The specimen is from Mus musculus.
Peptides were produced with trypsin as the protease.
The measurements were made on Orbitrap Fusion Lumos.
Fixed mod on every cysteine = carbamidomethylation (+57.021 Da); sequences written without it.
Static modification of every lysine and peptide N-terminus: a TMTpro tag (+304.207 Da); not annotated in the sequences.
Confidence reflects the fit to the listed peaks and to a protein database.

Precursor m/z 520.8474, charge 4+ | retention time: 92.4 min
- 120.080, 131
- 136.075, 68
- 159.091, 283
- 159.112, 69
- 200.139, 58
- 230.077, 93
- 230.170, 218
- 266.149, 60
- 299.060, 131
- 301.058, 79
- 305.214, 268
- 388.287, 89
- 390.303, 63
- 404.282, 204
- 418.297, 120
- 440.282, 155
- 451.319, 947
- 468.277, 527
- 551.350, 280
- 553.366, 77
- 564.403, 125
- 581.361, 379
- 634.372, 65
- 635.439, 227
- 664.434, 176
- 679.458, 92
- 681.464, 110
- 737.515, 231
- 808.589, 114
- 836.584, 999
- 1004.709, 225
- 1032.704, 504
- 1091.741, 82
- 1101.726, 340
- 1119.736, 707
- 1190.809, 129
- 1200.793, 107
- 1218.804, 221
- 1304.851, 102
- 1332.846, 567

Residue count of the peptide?
It has 11 residues.

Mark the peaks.
451.319 -> y1 +K | 635.439 -> y3 +LA | 737.515 -> b1 +K | 836.584 -> b2 +V | 1032.704 -> b4 +PV | 1119.736 -> b5 +S | 1218.804 -> b6 +V | 1332.846 -> b7 +N | 1101.726 -> b5-H2O | 1200.793 -> b6-H2O | 808.589 -> a2 | 1004.709 -> a4 | 1091.741 -> a5 | 1190.809 -> a6 | 1304.851 -> a7 | 305.214 -> whole tag

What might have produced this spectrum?
KVPVSVNLLAK [0.95]

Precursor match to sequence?
The m/z should be 520.8473 in theory, so the error is +0.2 ppm.

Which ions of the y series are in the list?
y1 and y3.

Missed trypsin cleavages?
It contains 1, located after K1.

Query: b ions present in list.
b1, b2, b4, b5, b6 and b7.